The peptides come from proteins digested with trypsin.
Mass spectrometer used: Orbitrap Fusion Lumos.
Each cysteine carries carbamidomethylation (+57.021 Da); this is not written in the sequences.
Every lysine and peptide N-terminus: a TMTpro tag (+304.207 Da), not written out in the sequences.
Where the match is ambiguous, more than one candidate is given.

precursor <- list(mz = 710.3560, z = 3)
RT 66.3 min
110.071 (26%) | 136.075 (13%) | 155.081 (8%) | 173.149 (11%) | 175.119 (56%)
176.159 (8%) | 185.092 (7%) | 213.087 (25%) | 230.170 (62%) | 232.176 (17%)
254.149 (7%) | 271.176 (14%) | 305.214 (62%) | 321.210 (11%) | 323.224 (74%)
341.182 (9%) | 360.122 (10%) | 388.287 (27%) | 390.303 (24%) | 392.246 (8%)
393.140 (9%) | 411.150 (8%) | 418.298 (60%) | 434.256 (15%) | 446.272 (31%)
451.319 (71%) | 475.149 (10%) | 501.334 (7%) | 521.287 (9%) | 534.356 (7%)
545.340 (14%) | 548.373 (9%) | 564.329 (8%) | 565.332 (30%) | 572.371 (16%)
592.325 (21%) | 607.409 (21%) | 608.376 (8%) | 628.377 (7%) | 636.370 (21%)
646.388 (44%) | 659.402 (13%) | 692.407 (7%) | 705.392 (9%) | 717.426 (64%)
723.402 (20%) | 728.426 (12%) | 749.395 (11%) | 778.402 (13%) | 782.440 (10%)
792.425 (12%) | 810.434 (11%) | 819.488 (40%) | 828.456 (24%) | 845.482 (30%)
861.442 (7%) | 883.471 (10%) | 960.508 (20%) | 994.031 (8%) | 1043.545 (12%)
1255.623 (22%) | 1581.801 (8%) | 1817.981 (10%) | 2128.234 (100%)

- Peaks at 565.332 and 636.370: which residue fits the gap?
  That is a gap of 71.038, so it matches alanine (A) (residue mass 71.037).

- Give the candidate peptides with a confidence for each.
  IM[Oxidation]ASSPDM[Oxidation]DQATVSALR (firm, 99%)

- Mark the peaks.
  175.119 [y1], 271.176 [y2-NH3], 305.214 [whole tag], 360.122 [internal PDM[Oxidation]], 390.303 [a1], 418.298 [b1], 446.272 [y4], 475.149 [internal PDM[Oxidation]D], 501.334 [b2-CH4SO], 545.340 [y5], 565.332 [b2], 572.371 [b3-CH4SO], 608.376 [a3], 628.377 [y6-H2O], 636.370 [b3], 646.388 [y6], 659.402 [b4-CH4SO], 705.392 [b4-H2O], 717.426 [y7], 723.402 [b4], 782.440 [a5], 792.425 [b5-H2O], 810.434 [b5], 828.456 [y8-NH3], 845.482 [y8], 960.508 [y9], 1043.545 [y10-CH4SO], 1255.623 [y12-CH4SO]
Likely interfering peptide: ESAWTKPDGVK (3+), giving 451.319 [y1], 521.287 [b2], 592.325 [b3], 607.409 [y3], 778.402 [b4], 819.488 [y5]